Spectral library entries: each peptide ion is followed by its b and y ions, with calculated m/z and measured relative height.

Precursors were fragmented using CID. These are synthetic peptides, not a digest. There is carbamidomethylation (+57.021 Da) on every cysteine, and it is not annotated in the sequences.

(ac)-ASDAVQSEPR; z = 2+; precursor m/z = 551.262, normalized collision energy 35
175.119 : 5.00 y1
201.087 : 2.00 b2
272.172 : 79.98 y2
316.114 : 8.00 b3
358.190 : 8.00 y6^2+
387.151 : 36.01 b4
401.214 : 36.01 y3
451.222 : 6.00 y8^2+
486.219 : 100.00 b5
488.246 : 50.00 y4
494.738 : 75.00 y9^2+
614.278 : 15.00 b6
616.305 : 64.01 y5
701.310 : 42.99 b7
715.373 : 28.00 y6
786.410 : 8.00 y7
830.353 : 30.00 b8
901.437 : 3.00 y8
927.405 : 2.00 b9

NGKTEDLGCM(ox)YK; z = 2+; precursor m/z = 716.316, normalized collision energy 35
300.167 : 21.00 b3
310.176 : 6.00 y2
323.146 : 1.00 b6^2+
379.688 : 2.00 b7^2+
394.177 : 1.00 y6^2+
401.214 : 16.00 b4
457.212 : 12.00 y3
488.214 : 1.00 b9^2+
516.212 : 5.00 y8^2+
530.257 : 14.00 b5
566.736 : 7.00 y9^2+
617.242 : 17.00 y4
630.784 : 7.00 y10^2+
643.263 : 10.00 b11^2+
645.284 : 30.00 b6
659.294 : 81.98 y11^2+
674.264 : 70.02 y5
758.368 : 20.00 b7
787.348 : 37.99 y6
815.389 : 10.00 b8
902.375 : 28.00 y7
975.420 : 10.00 b9
1031.417 : 30.00 y8
1122.455 : 4.00 b10
1132.465 : 100.00 y9
1285.519 : 15.00 b11

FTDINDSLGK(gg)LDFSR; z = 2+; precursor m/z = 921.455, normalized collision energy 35
262.151 : 2.00 y2
364.150 : 14.00 b3
409.219 : 35.01 y3
477.234 : 5.00 b4
524.246 : 38.99 y4
525.291 : 6.00 y8^2+
568.807 : 2.00 y9^2+
591.277 : 4.00 b5
626.320 : 3.00 y10^2+
637.330 : 62.99 y5
659.836 : 2.00 b11^2+
683.341 : 9.00 y11^2+
706.304 : 12.00 b6
739.884 : 21.00 y12^2+
790.883 : 1.00 b13^2+
793.336 : 5.00 b7
797.397 : 24.00 y13^2+
847.921 : 7.00 y14^2+
879.468 : 28.00 y6
906.420 : 7.00 b8
936.490 : 100.00 y7
963.442 : 3.00 b9
1049.574 : 31.01 y8
1136.606 : 54.98 y9
1205.580 : 23.00 b10
1251.633 : 29.00 y10
1318.664 : 17.00 b11
1365.676 : 47.00 y11
1433.691 : 15.00 b12
1478.760 : 3.00 y12
1580.759 : 5.00 b13
1593.787 : 3.00 y13
1667.791 : 4.00 b14

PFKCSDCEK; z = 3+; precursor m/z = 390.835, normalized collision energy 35
147.113 : 30.91 y1
187.115 : 3.64 b3^2+
218.597 : 7.28 y3^2+
245.128 : 58.20 b2
267.131 : 7.28 b4^2+
276.155 : 29.10 y2
310.647 : 3.64 b5^2+
319.626 : 7.28 y5^2+
368.160 : 21.81 b6^2+
373.223 : 96.39 b3
399.641 : 3.64 y6^2+
436.186 : 12.73 y3
448.175 : 27.27 b7^2+
463.689 : 14.55 y7^2+
512.697 : 20.00 b8^2+
533.254 : 7.28 b4
537.223 : 100.00 y8^2+
551.213 : 7.28 y4
620.286 : 1.82 b5
638.245 : 7.28 y5
798.276 : 7.28 y6

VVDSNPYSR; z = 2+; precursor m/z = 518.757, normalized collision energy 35
175.119 : 2.00 y1
199.144 : 23.00 b2
261.637 : 1.00 y4^2+
262.151 : 5.00 y2
314.171 : 8.00 b3
401.203 : 5.00 b4
419.688 : 2.00 y7^2+
425.214 : 2.00 y3
469.222 : 5.00 y8^2+
522.267 : 1.00 y4
636.310 : 10.00 y5
723.342 : 13.00 y6
775.362 : 1.00 b7
838.369 : 100.00 y7
937.437 : 3.00 y8

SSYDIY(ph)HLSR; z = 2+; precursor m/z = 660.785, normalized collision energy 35
262.151 : 15.00 y2
338.135 : 4.00 b3
375.235 : 100.00 y3
378.165 : 4.00 y5^2+
434.707 : 23.00 y6^2+
453.162 : 26.00 b4
473.671 : 4.00 b7^2+
492.221 : 37.01 y7^2+
512.294 : 32.01 y4
530.213 : 9.00 b8^2+
566.246 : 13.00 b5
573.753 : 85.01 y8^2+
617.269 : 21.00 y9^2+
755.324 : 75.00 y5
809.275 : 6.00 b6
868.408 : 42.99 y6
946.334 : 11.00 b7
983.435 : 28.00 y7
1059.418 : 18.01 b8
1146.498 : 18.01 y8

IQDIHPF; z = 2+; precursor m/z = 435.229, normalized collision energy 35
242.150 : 35.01 b2
263.139 : 21.00 y2
352.690 : 1.00 b6^2+
357.177 : 13.00 b3
378.687 : 8.00 y6^2+
400.198 : 8.00 y3
470.261 : 3.00 b4
513.282 : 13.00 y4
607.320 : 17.00 b5
628.309 : 100.00 y5
756.367 : 15.00 y6

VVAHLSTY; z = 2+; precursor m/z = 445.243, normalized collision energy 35
182.081 : 62.84 y1
199.144 : 25.71 b2
283.129 : 30.00 y2
346.174 : 5.71 y6^2+
354.706 : 5.71 b7^2+
370.161 : 4.28 y3
407.240 : 7.14 b4
483.245 : 4.28 y4
520.324 : 12.85 b5
607.356 : 32.86 b6
620.304 : 2.86 y5
691.341 : 100.00 y6
708.404 : 78.56 b7
790.409 : 7.14 y7

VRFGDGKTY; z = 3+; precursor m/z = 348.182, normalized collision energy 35
128.592 : 12.00 b2^2+
182.081 : 15.00 y1
202.126 : 3.00 b3^2+
206.116 : 1.00 y3^2+
230.637 : 7.00 b4^2+
234.626 : 10.00 y4^2+
256.177 : 48.00 b2
283.129 : 15.00 y2
288.150 : 36.01 b5^2+
292.140 : 17.00 y5^2+
316.661 : 4.00 b6^2+
320.650 : 31.01 y6^2+
380.709 : 4.00 b7^2+
394.185 : 38.99 y7^2+
403.245 : 7.00 b3
411.224 : 6.00 y3
431.233 : 22.00 b8^2+
460.267 : 20.00 b4
468.245 : 54.00 y4
472.235 : 100.00 y8^2+
575.294 : 6.00 b5
583.272 : 18.99 y5
640.294 : 5.00 y6

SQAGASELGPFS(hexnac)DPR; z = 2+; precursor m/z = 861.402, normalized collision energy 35
272.172 : 100.00 y2
287.135 : 3.00 b3
344.156 : 1.00 b4
387.199 : 16.00 y3
415.194 : 13.00 b5
502.226 : 7.00 b6
631.268 : 28.00 b7
677.310 : 5.00 y4
718.339 : 62.99 y12^2+
744.352 : 74.02 b8
753.857 : 5.00 y13^2+
801.374 : 56.01 b9
921.431 : 29.00 y6
978.453 : 40.99 y7
1045.495 : 13.00 b11
1091.537 : 16.00 y8
1220.579 : 3.00 y9
1307.611 : 8.00 y10
1378.649 : 2.00 y11
1435.670 : 3.00 y12
1450.633 : 26.00 b13

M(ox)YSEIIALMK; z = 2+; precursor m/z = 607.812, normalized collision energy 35
278.153 : 18.01 y2
311.106 : 29.00 b2
344.725 : 4.00 y6^2+
391.237 : 13.00 y3
398.138 : 12.00 b3
452.762 : 26.00 y8^2+
462.274 : 30.00 y4
527.181 : 6.00 b4
534.294 : 4.00 y9^2+
575.359 : 100.00 y5
640.265 : 9.00 b5
688.443 : 20.00 y6
753.349 : 11.00 b6
817.485 : 31.01 y7
824.386 : 10.00 b7
904.517 : 93.02 y8
937.470 : 12.00 b8
1067.581 : 5.00 y9
1068.510 : 10.00 b9

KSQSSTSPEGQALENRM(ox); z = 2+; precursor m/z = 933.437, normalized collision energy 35
436.197 : 27.27 y3
565.240 : 18.18 y4
678.324 : 18.18 y5
706.337 : 45.46 b7
749.361 : 27.27 y6
850.914 : 63.62 b16^2+
869.389 : 54.54 y16^2+
877.420 : 18.18 y7
1117.512 : 27.27 b11
1160.536 : 100.00 y10
1188.549 : 9.09 b12
1247.568 : 36.35 y11
1301.633 : 18.18 b13
1348.616 : 18.18 y12
1430.676 : 45.46 b14
1435.648 : 18.18 y13
1522.680 : 18.18 y14

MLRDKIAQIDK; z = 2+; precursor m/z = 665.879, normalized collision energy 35
245.132 : 2.00 b2
262.140 : 9.00 y2
375.224 : 9.00 y3
401.233 : 6.00 b3
478.771 : 4.00 b8^2+
503.282 : 4.00 y4
516.260 : 14.00 b4
535.313 : 14.00 b9^2+
543.817 : 3.00 y9^2+
574.320 : 16.00 y5
592.826 : 100.00 b10^2+
600.359 : 4.00 y10^2+
644.355 : 18.99 b5
687.404 : 4.00 y6
757.439 : 17.00 b6
815.499 : 10.00 y7
828.476 : 17.00 b7
930.525 : 7.00 y8
956.535 : 20.00 b8
1069.619 : 18.01 b9
1184.646 : 14.00 b10